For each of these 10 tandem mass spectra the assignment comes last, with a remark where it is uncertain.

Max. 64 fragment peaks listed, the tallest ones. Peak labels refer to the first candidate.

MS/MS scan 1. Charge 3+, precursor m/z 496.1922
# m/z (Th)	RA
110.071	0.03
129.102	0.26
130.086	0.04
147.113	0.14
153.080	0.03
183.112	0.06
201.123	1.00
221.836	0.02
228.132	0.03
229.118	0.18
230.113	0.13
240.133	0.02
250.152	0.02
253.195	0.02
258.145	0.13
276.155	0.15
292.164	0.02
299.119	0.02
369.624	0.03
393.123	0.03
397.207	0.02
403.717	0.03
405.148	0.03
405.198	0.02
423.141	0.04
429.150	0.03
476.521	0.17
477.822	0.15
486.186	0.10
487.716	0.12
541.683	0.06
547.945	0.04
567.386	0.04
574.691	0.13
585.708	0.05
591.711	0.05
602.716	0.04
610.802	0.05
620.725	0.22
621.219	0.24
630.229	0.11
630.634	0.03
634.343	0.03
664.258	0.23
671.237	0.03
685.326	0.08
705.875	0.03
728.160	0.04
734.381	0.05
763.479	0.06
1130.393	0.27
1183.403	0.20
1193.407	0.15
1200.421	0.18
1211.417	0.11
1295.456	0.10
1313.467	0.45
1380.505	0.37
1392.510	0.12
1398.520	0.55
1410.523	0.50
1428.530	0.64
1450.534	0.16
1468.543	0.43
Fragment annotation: y1+ +K 147.113, y2+ +E 276.155, y3+ +E 405.198, y9+ 1130.393, b2+ +DL 229.118, b6+ 685.326, b9++ +E[Cation:Fe]QS 541.683, b10+ +E 1211.417, y1-H2O+ 129.102, y1-NH3+ 130.086, y2-H2O+ 258.145, y10-H2O++ 620.725, y10-NH3++ 621.219, b10-H2O+ 1193.407, a2+ 201.123
Peptide: DLQGRDEQSEEK with an iron(III) ion in place of three protons (+52.911 Da) (unlocalised), very likely, 90%

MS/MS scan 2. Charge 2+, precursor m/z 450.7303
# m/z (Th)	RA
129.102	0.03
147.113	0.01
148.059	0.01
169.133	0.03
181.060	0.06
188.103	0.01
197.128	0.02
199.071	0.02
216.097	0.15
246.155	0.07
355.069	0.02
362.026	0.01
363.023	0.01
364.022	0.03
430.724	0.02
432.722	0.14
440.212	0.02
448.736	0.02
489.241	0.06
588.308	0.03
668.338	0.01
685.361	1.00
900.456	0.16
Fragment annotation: y2+ +AR 246.155, y4+ +QD 489.241, y5+ +V 588.308, y6+ +P 685.361, b2+ +SQ 216.097, y6-NH3+ 668.338, b2-NH3+ 199.071, a2+ 188.103, p+ 900.456, int. PV-CO 169.133, int. PV 197.128, int. PVQD 440.212
Peptide: SQPVQDAR, near certain, 99%

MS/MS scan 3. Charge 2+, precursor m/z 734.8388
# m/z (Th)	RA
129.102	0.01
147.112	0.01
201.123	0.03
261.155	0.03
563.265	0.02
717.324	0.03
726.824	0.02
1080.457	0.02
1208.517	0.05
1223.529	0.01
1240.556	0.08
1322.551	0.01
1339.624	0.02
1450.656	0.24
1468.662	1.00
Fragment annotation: y1+ +K 147.112, y2+ +N 261.155, y10+ 1240.556, y11+ +V 1339.624, b9+ 1080.457, b10+ +Q 1208.517, b11+ +N 1322.551, y1-H2O+ 129.102, y10-NH3+ 1223.529, a2+ 201.123, p+ 1468.662
Peptide: EVDEQMLNVQNK plus a sodium ion in place of a proton (+21.982 Da), site not determined, toss-up, 40% or anything else, toss-up, 60%

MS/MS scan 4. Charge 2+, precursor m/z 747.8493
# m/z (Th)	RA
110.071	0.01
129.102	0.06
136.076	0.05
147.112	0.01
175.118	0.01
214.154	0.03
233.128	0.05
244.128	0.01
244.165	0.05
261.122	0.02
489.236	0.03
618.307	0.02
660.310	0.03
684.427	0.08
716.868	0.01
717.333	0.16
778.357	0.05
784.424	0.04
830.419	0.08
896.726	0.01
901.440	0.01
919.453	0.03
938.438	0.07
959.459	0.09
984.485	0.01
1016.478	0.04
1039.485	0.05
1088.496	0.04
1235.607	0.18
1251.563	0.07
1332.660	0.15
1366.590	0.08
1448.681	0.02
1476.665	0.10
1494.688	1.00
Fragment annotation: y1+ +R 175.118, y5+ 660.310, y6+ +G 717.333, y7+ +I 830.419, y8+ +E 959.459, y9+ +E 1088.496, y10+ +Y 1251.563, y11+ +D 1366.590, b2+ +KD 244.128, b6+ 778.357, p+ 1494.688, Y immonium 136.076
Peptide: KDYEEIGPS[Formyl]IC[Carbamidomethyl]R, very likely, 85% or anything else, long shot, 15%

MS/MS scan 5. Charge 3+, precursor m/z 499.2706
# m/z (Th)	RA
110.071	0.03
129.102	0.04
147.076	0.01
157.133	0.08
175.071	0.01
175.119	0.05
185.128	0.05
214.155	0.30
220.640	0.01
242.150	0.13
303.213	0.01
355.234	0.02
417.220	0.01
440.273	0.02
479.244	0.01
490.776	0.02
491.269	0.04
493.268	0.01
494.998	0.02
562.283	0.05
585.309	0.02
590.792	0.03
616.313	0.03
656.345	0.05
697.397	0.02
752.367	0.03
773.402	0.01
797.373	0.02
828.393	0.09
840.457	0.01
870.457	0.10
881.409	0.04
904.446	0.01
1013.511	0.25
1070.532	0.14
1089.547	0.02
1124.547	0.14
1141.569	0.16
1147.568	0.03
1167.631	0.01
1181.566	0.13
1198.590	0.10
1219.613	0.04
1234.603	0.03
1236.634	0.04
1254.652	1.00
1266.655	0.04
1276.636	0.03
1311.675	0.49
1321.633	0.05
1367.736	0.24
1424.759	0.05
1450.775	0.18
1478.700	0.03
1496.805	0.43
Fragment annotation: y1+ +R 175.119, y2+ +K 303.213, y3+ +H 440.273, y3++ 220.640, y5+ +SE 656.345, y7+ +GD 828.393, y9+ +GK 1013.511, y10+ +Q 1141.569, y11+ +L 1254.652, y12+ +L 1367.736, b2+ +[Carbamidomethyl]-AL 242.150, b3+ +L 355.234, b8+ 840.457, y10-NH3+ 1124.547, y10-H2O++ 562.283, y11-H2O+ 1236.634, a2+ 214.155, p-H2O+++ 493.268, H immonium 110.071
Peptide: [Carbamidomethyl]-ALLQGKGDSEHKR, toss-up, 60% or anything else, toss-up, 40%

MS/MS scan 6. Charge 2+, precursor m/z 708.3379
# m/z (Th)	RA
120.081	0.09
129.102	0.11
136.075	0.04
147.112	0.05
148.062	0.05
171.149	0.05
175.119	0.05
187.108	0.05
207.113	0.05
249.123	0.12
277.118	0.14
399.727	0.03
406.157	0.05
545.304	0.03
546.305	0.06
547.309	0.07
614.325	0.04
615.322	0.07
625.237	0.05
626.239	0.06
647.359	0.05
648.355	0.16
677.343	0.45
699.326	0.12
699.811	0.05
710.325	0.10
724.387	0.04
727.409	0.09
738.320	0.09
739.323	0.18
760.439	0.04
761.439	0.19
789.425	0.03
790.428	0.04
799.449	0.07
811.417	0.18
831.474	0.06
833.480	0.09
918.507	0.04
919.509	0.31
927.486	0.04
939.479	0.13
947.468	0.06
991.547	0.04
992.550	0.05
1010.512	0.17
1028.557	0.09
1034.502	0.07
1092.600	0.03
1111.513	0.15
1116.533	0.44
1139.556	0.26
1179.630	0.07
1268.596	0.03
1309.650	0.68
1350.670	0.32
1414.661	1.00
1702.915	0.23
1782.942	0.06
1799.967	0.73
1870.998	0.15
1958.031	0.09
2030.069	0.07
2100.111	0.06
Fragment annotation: y1+ +K 147.112, y6+ 724.387, y7+ +S 811.417, y8+ +Q 939.479, y9+ +A 1010.512, y10+ +E 1139.556, y11+ +E 1268.596, b2+ +FE 277.118, b3+ +E 406.157, y1-H2O+ 129.102, a2+ 249.123, p-H2O++ 699.326, F immonium 120.081, Y immonium 136.075
Peptide: FEEAQSTEAYLK, near certain, 99%

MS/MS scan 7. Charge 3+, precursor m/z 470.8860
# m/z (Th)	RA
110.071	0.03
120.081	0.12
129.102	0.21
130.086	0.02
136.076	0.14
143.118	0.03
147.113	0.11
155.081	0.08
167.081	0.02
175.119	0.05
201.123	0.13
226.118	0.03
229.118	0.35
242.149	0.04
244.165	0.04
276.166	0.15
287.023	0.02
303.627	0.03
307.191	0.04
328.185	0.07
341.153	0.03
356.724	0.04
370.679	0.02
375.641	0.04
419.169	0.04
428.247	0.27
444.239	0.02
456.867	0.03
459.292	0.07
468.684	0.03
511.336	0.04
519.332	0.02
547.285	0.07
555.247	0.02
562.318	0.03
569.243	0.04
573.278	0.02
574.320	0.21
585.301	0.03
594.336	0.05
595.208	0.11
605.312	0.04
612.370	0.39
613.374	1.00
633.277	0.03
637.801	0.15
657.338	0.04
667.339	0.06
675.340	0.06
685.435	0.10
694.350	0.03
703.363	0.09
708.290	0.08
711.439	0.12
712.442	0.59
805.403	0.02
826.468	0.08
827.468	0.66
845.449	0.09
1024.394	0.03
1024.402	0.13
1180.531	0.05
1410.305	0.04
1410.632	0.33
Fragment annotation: y1+ +K 147.113, y4+ +ALQ 459.292, y5+ +D 574.320, y6+ +E 703.363, b5+ 595.208, b6+ +L 708.290, b7++ +E 419.169, y1-H2O+ 129.102, y1-NH3+ 130.086, b2-NH3+ 226.118
Peptide: NKLEGLEDALQK + an iron(III) ion in place of three protons (+52.911 Da) (site open), toss-up, 40% or anything else, toss-up, 60%

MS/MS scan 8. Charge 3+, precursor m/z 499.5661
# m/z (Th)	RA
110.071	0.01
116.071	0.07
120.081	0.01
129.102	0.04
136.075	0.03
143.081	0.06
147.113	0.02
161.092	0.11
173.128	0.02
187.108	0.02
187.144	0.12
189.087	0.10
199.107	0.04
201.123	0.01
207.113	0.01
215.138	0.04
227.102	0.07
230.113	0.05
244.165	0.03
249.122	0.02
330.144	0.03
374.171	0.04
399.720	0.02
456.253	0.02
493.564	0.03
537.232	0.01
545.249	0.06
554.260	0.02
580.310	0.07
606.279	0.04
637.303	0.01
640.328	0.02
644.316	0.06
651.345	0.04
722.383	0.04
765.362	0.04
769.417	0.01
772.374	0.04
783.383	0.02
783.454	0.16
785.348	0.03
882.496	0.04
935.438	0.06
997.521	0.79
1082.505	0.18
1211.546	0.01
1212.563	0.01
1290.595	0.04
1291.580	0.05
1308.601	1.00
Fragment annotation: y1+ +K 147.113, y4+ +C[Carbamidomethyl]HT 545.249, y5+ +V 644.316, y6+ +Q 772.374, y7+ +Y 935.438, y8+ +F 1082.505, y9+ +E 1211.546, y9++ 606.279, y10+ +P 1308.601, b2+ +ST 189.087, y1-H2O+ 129.102, y2-NH3++ 116.071, y10-H2O+ 1290.595, y10-NH3+ 1291.580, a2+ 161.092, p-H2O+++ 493.564, int. TP 199.107, int. PE 227.102, int. PEF 374.171, int. PEFY 537.232, H immonium 110.071, F immonium 120.081, Y immonium 136.075
Peptide: STPEFYQVC[Carbamidomethyl]HTK, near certain, 99%

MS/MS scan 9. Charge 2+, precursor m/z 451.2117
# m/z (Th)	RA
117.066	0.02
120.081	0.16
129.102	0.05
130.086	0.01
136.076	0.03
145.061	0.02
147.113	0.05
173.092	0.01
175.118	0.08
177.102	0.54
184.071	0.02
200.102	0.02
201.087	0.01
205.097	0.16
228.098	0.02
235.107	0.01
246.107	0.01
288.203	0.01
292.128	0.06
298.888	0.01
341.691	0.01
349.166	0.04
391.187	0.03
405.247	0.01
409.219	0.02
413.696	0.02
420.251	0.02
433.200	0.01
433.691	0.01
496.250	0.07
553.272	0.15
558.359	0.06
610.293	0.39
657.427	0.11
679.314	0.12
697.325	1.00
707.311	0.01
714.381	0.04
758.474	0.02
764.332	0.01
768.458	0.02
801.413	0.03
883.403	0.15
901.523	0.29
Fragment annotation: y1+ +R 175.118, y3+ +FS 409.219, y4+ +S 496.250, y5+ +G 553.272, y6+ +G 610.293, y7+ +S 697.325, y7++ 349.166, b2+ +GF 205.097, b3+ +S 292.128, y7-H2O+ 679.314, y8-H2O++ 413.696, a2+ 177.102, int. SG-CO 117.066, int. SG 145.061, int. FS 235.107, F immonium 120.081
Peptide: GFSGGSFSR, near certain, 99%

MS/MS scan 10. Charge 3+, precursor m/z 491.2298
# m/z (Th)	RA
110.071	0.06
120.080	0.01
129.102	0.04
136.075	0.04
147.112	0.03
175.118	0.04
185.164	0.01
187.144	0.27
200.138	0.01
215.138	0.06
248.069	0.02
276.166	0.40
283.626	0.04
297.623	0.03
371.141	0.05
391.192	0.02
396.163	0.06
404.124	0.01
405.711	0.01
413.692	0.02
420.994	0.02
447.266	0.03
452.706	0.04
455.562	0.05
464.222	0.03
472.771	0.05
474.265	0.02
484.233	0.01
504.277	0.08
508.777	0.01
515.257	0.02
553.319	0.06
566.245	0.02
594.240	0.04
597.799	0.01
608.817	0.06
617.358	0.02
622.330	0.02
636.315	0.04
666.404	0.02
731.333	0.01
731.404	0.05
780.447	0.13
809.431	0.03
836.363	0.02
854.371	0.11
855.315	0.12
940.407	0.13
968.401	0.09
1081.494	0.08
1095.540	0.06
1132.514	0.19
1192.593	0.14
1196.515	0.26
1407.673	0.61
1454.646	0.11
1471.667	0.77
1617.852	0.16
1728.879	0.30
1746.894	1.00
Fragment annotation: y1+ +R 175.118, y2+ +T 276.166, y3+ +D 391.192, y4+ +L 504.277, y5+ +I 617.358, y6+ +N 731.404, b4+ 594.240, b4++ 297.623, b5++ +M[Oxidation] 371.141, b6+ +N 855.315, b7+ +I 968.401, b8+ +L 1081.494, b9+ +D 1196.515, b9-CH4SO+ 1132.514, a4+ 566.245, a7+ 940.407, p+ 1471.667, H immonium 110.071, F immonium 120.080
Peptide: HDFH[Carbamidomethyl]M[Oxidation]NILDTR, long shot, 35% or H[Carbamidomethyl]DFHM[Oxidation]NILDTR, long shot, 25% or [Carbamidomethyl]-HDFHM[Oxidation]NILDTR, long shot, 10% or HD[Carbamidomethyl]FHM[Oxidation]NILDTR, long shot, 5% or anything else, long shot, 25%

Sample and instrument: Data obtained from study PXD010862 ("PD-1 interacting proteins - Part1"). Sample source (organism): Mus musculus. The study identifies proteins interacting with the coinhibitory receptor PD-1 in primary mouse CD4+ effector T cells by affinity purification of endogenously Twin-Strep-tagged PD-1 followed by mass spectrometry. Cells from PD-1-OST knock-in mice and from wild-type control mice were left unstimulated or treated with pervanadate for 2, 5 or 15 min, in three independent biological replicates. Short-term expanded CD4+ T cells were lysed in n-dodecyl-β-maltoside buffer. Affinity purification was on Strep-Tactin beads with D-biotin elution, then tryptic digestion. Analysis was on an Orbitrap Fusion Lumos using DDA HCD for the spectral library and SWATH-MS for quantification. Protease for the digest: trypsin. Acquisition instrument: Orbitrap Fusion Lumos. Where isotope peaks gave a fragment's charge, it was converted to its singly charged m/z.